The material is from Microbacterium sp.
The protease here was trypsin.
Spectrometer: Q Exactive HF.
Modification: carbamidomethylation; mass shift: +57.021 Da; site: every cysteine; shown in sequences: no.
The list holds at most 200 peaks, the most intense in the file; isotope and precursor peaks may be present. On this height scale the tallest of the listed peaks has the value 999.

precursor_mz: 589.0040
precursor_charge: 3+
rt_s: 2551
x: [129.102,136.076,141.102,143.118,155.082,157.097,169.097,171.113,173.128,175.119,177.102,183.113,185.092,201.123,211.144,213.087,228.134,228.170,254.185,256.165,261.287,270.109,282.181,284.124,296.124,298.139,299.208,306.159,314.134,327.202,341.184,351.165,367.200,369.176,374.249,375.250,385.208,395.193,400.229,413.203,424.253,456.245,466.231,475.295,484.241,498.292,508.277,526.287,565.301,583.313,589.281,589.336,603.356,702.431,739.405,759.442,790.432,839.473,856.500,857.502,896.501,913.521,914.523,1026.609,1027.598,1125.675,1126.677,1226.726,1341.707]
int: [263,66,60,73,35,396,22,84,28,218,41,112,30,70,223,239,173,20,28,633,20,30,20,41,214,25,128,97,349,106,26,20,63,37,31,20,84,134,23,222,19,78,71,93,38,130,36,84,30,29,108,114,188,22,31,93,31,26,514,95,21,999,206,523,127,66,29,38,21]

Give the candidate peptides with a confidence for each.
VGVAPDTVLGPGVQTAKR 0.99

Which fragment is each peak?
129.10: a2, 141.10: int AP-CO, 143.12: int VA-CO, 155.08: int GP, 157.10: b2, 169.10: int AP, 171.11: int VA, 173.13: int TV-CO, 175.12: y1, 183.11: int TV-H2O, 185.09: int PD-CO, 201.12: int TV, 213.09: int PD, 228.13: int VQ, 228.17: a3, 256.17: b3, 284.12: int APD, 296.12: int PDT-H2O, 299.21: a4, 314.13: int PDT, 327.20: b4, 374.25: y3, 413.20: int PDTV, 424.25: b5, 475.30: y4, 526.29: int PDTVL, 603.36: y5, 702.43: y6, 739.41: b8, 759.44: y7, 839.47: y8-NH3, 856.50: y8, 857.50: y8 M+1, 896.50: y9-NH3, 913.52: y9, 914.52: y9 M+1, 1026.61: y10, 1125.68: y11, 1126.68: y11 M+1, 1226.73: y12